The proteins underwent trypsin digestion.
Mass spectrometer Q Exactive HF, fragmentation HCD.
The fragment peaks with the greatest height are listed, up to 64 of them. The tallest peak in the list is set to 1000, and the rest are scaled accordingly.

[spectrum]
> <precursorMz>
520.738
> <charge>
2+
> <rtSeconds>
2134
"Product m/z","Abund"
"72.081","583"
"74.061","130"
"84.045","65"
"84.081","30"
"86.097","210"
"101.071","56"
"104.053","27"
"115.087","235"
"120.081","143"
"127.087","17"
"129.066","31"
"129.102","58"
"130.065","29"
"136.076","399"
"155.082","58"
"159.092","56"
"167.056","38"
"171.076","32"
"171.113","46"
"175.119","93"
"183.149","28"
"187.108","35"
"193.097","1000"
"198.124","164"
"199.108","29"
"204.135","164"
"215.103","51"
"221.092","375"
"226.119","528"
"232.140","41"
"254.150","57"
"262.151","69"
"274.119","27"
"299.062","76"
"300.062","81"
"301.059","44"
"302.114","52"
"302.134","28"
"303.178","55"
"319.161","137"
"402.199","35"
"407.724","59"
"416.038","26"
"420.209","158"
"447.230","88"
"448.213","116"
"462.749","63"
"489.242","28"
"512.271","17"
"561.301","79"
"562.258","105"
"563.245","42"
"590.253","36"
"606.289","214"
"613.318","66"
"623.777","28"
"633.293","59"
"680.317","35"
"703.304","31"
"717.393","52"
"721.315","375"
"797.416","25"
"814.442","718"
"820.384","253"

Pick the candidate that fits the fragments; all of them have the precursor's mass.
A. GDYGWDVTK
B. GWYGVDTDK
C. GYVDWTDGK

Answer: C, GYVDWTDGK. The matched b and y ions number 0 for A, 0 for B and 7 for C.

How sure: 99%
Explained peaks: 204.135 -> y2+, 319.161 -> y3+, 420.209 -> y4+, 606.289 -> y5+, 721.315 -> y6+, 820.384 -> y7+, 221.092 -> b2+, 129.102 -> y1-H2O+, 187.108 -> y2-NH3+, 302.134 -> y3-NH3+, 402.199 -> y4-H2O+, 703.304 -> y6-H2O+, 193.097 -> a2+, 215.103 -> VD internal, 274.119 -> DW-CO internal, 302.114 -> DW internal, 72.081 -> immonium V, 74.061 -> immonium T, 84.081 -> immonium K-NH3, 136.076 -> immonium Y, 159.092 -> immonium W